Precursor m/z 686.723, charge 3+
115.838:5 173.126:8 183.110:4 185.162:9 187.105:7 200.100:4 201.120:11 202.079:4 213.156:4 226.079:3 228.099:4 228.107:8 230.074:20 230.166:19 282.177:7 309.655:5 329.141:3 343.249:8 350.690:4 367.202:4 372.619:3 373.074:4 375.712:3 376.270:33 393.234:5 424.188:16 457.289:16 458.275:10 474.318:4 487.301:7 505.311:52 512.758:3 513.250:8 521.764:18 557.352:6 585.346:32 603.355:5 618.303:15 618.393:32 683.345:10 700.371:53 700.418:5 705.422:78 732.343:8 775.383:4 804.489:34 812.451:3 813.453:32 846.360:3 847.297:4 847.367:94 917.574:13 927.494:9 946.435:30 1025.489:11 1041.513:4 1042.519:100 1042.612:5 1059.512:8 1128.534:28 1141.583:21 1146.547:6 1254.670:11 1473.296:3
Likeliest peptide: (tmt)-LNQN(deam)LNDVLVSLEK(tmt)
Posterior probability: 98%
Modified residues: a TMT 6/10/11-plex tag on the N-terminus, deamidation on N4 and a TMT 6/10/11-plex tag on K14
Formula: C85[13C]8H158N20[15N]2O29
Explained intensity: 65%
Cleavages seen: 13 of 13
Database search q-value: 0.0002
Organism: Mus musculus
Fragment matches:
  173.126 int. SL-CO
  183.110 int. SL-H2O
  185.162 int. VL-CO
  187.105 int. VS
  201.120 int. SL
  202.079 int. ND-CO
  213.156 int. VL
  230.074 int. ND
  230.166 intact tag
  329.141 int. NDV
  343.249 b1
  376.270 y1
  457.289 b2
  487.301 y2-H2O
  505.311 y2
  557.352 a3
  585.346 b3
  618.393 y3
  683.345 b4-NH3
  700.371 b4
  705.422 y4
  804.489 y5
  813.453 b5
  917.574 y6
  927.494 b6
  1025.489 b7-NH3
  1042.519 b7
  1141.583 b8
  1254.670 b9

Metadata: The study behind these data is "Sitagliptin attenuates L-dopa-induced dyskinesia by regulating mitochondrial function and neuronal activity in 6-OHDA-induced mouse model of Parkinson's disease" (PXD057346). The sample derives from Mus musculus. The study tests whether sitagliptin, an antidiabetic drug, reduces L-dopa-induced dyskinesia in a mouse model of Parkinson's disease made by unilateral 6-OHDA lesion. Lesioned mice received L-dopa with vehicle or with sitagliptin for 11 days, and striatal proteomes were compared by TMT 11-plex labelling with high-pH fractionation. Sample details: run type: fraction series; material: striatum; mixed conditions: vehicle + L-dopa and sitagliptin + L-dopa; fraction: fraction 05. Protease: trypsin. Tandem mass spectra were obtained on Orbitrap Exploris 240 by means of HCD fragmentation.